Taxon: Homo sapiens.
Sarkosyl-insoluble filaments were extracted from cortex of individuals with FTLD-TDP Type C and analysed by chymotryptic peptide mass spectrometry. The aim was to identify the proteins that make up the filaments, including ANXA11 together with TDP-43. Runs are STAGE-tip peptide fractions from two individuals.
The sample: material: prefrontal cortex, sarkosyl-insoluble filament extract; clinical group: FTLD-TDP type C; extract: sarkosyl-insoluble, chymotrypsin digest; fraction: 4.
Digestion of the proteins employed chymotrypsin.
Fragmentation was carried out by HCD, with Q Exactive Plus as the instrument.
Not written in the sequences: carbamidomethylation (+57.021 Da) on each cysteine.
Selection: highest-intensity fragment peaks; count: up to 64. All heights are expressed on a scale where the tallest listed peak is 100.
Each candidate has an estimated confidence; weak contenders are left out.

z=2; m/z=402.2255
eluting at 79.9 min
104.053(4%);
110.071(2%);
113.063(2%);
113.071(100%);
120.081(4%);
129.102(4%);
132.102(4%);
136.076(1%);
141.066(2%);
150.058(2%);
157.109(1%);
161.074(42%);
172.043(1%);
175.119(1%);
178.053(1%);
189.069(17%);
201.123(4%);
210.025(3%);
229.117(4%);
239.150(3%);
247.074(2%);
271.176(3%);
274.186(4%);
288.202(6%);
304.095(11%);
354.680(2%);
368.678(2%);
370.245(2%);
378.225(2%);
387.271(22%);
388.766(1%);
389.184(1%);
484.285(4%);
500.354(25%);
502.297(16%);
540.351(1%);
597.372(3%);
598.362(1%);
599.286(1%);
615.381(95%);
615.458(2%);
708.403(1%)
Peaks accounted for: imm(M) 104.053, y1 132.102, a2 161.074, b2 189.069, internal DL-CO 201.123, internal DL 229.117, internal MD 247.074, y2-NH3 271.176, y2 288.202, b3 304.095, y3-NH3 370.245, y3 387.271, internal DLVR 484.285, y4 500.354, y5-H2O 597.372, y5 615.381
Call: GMDLVRL
Posterior probability: 99%
Alternatives: n/a
Formula: C34H62N10O10S | Neutral mass: 802.436 Da | Order not fixed by the main ion series: G1-M2